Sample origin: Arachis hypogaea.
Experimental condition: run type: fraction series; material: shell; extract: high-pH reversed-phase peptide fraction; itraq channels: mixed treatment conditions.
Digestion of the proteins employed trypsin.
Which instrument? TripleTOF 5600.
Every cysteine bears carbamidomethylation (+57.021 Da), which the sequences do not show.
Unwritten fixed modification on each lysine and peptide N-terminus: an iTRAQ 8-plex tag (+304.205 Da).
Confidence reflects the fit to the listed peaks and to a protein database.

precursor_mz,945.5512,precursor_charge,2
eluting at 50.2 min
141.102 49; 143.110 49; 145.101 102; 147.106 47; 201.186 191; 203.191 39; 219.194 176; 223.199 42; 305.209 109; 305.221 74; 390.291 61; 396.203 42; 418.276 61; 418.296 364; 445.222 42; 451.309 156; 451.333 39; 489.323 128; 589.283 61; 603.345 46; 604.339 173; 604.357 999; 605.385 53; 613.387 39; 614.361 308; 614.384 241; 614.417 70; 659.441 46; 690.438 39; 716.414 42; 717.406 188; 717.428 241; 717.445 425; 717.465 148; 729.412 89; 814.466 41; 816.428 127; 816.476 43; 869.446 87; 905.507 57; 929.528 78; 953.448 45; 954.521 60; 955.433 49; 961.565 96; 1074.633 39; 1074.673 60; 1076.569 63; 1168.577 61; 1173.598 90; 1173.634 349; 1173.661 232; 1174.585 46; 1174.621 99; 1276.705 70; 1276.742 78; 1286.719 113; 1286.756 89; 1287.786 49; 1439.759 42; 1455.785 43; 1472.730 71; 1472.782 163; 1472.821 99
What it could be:
1. IADIPFLSDYK - 99%
Formula: C75[13C]14H140N18[15N]2O24
Theoretical neutral mass: 1889.0760 Da
Explained intensity: 45%
Cleavages seen: 8 of 10
Observed mass: 1889.088 Da
Order not fixed by the main ion series: A2-D3, P5-F6
Assigned peaks: cleaved tag (305.209), b1 (418.296), b3 (604.357), y2 (614.384), b4 (717.445), y3 (729.412), y4 (816.428), y5 (929.528), b6 (961.565), b7 (1074.633), y7 (1173.634), b9 (1276.705), y8 (1286.719), b10 (1439.759), y10-NH3 (1455.785), y10 (1472.782)